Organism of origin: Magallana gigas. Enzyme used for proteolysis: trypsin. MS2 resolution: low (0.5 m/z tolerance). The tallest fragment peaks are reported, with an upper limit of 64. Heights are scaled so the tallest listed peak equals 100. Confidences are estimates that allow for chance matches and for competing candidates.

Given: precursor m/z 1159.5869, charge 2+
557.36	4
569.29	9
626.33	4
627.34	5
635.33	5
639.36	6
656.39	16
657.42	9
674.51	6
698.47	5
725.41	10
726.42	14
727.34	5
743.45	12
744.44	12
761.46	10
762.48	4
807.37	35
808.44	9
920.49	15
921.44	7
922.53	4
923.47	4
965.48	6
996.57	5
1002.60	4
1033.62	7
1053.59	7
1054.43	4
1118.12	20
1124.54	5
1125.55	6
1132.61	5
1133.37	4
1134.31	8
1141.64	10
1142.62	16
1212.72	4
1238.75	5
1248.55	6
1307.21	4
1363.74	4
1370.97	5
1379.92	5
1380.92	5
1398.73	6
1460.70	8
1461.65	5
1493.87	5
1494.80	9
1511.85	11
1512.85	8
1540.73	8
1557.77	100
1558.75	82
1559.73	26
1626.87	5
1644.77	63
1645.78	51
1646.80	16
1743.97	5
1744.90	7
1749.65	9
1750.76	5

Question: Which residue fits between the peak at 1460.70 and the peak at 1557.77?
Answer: A difference of 97.07 is observed; it matches proline (P), residue mass 97.05.

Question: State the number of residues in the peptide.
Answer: It has 21 residues.

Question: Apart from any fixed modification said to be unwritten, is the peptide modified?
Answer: No, nothing to report.

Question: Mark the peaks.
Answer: 557.36 b5-H2O, 635.33 y5, 656.39 b6-H2O, 674.51 b6, 743.45 b7-H2O, 744.44 b7-NH3, 761.46 b7, 762.48 b7 M+1, 807.37 y7, 808.44 y7 M+1, 920.49 y8, 921.44 y8 M+1, 996.57 y18²⁺, 1033.62 y9, 1248.55 y11, 1363.74 y12, 1398.73 b13, 1460.70 y13, 1461.65 y13 M+1, 1493.87 b14-H2O, 1494.80 b14-NH3, 1511.85 b14, 1512.85 b14 M+1, 1540.73 y14-NH3, 1557.77 y14, 1558.75 y14 M+1, 1626.87 y15-H2O, 1644.77 y15, 1645.78 y15 M+1, 1743.97 y16, 1744.90 y16 M+1

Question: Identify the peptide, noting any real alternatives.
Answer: VLNFTVSPPDNTLIGDDMEIK
How sure: high, 99%

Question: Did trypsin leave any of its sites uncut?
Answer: None were missed.

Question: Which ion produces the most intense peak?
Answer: The peak at m/z 1557.77 is assigned to y14, which represents the last 14 residues (PPDNTLIGDDMEIK), charge 1+.

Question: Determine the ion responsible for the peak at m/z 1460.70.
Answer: It is y13 at m/z 1460.70: the last 13 residues (PDNTLIGDDMEIK), charge 1+.